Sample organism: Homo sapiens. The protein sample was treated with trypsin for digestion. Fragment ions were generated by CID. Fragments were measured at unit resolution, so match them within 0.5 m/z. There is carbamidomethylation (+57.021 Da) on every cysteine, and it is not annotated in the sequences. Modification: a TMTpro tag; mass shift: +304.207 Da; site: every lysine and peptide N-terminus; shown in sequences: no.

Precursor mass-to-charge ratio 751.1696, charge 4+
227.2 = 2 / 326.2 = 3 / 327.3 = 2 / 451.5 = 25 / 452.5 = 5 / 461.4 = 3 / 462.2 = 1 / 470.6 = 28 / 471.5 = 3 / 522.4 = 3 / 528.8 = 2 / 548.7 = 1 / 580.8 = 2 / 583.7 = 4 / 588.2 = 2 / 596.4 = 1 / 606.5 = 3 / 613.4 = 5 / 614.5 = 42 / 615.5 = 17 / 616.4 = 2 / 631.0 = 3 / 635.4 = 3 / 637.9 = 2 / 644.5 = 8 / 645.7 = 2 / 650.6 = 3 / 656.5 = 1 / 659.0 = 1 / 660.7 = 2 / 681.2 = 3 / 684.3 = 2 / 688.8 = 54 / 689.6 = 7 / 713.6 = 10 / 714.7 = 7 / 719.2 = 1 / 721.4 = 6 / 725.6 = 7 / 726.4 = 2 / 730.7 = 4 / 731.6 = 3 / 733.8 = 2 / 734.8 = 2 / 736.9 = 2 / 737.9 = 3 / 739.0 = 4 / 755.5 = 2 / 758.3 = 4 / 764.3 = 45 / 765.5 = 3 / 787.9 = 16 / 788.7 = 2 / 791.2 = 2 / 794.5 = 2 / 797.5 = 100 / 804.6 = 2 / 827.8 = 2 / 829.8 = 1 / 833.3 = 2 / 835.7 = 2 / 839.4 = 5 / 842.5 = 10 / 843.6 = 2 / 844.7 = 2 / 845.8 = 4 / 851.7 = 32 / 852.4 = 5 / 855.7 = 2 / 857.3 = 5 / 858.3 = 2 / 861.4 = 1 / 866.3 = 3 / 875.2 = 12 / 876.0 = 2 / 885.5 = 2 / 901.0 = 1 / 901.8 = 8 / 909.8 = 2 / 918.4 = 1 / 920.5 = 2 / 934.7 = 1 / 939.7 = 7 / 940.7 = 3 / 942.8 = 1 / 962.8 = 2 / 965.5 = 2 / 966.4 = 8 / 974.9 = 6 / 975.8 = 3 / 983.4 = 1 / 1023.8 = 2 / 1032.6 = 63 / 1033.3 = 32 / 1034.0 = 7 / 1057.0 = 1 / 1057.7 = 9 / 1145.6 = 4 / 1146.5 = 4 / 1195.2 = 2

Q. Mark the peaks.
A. b17³⁺ = 688.8 | y2 = 614.5 | y5²⁺ = 470.6 | y1 = 451.5 | y2 iso1 = 615.5 | y3 = 713.6 | y4 = 842.5 | b4 = 689.6 | y5 = 939.7 | y1 iso1 = 452.5 | y12²⁺ = 857.3 | y5 iso1 = 940.7 | y4 iso1 = 843.6

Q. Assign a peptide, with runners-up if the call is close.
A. LLGTSADVDIHHLASLDPEVYK, 0.99

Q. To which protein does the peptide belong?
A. Ubiquitin-protein ligase E3C (UBE3C, Q15386), residues 847 to 868.